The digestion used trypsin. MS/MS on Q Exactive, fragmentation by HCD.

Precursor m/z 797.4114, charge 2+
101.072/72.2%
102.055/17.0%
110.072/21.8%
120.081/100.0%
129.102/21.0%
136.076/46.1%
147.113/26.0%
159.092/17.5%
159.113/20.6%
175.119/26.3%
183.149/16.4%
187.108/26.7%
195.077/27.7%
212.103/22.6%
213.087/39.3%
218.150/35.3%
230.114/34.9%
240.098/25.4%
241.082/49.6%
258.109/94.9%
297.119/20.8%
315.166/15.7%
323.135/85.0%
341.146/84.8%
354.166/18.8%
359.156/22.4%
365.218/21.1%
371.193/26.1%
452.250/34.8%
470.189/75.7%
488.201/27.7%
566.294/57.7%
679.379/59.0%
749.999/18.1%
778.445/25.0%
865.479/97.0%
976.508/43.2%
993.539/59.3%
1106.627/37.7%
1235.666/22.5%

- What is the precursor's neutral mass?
  Take the m/z, subtract 1.00728, multiply what remains by 2, and you get 1592.808 Da.

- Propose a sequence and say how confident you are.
  ETQELQSVLNSFAK
Estimated confidence: very likely, 95%
Other possibilities: none

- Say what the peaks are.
  y1 147.11; y2 218.15; y3 365.22; y4 452.25; y5 566.29; y6 679.38; y7 778.45; y8 865.48; y9 993.54; y10 1106.63; y11 1235.67; b3 359.16; b4 488.20; y1-H2O 129.10; y9-NH3 976.51; b2-H2O 213.09; b3-H2O 341.15; b4-H2O 470.19; a1 102.06; int(SV-CO) 159.11; int(SV) 187.11; int(TQ-H2O) 212.10; int(TQ) 230.11; int(QE-H2O) 240.10; int(QE) 258.11; int(QSV) 315.17; int(QEL) 371.19; immonium Q 101.07; immonium F 120.08

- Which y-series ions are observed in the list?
  y1, y2, y3, y4, y5, y6, y7, y8, y9, y10 and y11.